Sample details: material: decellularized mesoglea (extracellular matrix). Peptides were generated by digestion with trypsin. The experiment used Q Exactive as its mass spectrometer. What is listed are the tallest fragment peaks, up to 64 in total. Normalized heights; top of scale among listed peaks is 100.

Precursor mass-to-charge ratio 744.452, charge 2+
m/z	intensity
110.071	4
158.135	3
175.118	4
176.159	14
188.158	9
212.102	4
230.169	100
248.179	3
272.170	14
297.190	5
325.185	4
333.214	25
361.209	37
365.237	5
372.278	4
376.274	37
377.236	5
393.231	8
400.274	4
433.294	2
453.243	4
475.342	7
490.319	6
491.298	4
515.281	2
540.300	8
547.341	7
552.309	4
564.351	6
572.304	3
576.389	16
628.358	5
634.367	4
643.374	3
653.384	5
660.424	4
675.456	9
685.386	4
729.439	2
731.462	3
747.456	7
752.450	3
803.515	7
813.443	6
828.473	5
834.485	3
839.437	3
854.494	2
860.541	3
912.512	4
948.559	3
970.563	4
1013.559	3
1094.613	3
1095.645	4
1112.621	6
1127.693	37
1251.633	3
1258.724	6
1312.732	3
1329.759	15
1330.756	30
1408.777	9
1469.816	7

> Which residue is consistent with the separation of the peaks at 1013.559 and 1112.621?
The gap equals 99.062 and corresponds to valine (V), which has a residue mass of 99.068.

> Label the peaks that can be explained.
| m/z | ion |
|---|---|
| 212.102 | internal PGG |
| 230.169 | cleaved tag |
| 325.185 | internal PGGL |
| 333.214 | a1 |
| 361.209 | b1 |
| 376.274 | y1 |
| 453.243 | internal PGGLQ |
| 475.342 | y2 |
| 515.281 | b3 |
| 552.309 | internal PGGLQV |
| 564.351 | y9++ |
| 572.304 | b4 |
| 576.389 | y3 |
| 675.456 | y4 |
| 685.386 | b5 |
| 803.515 | y5 |
| 813.443 | b6 |
| 912.512 | b7 |
| 1013.559 | b8 |
| 1094.613 | b9-H2O |
| 1112.621 | b9 |
| 1127.693 | y9 |

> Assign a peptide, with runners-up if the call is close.
#1 [TMT6plex]-MPGGLQVTVK[TMT6plex] (secure, 99%)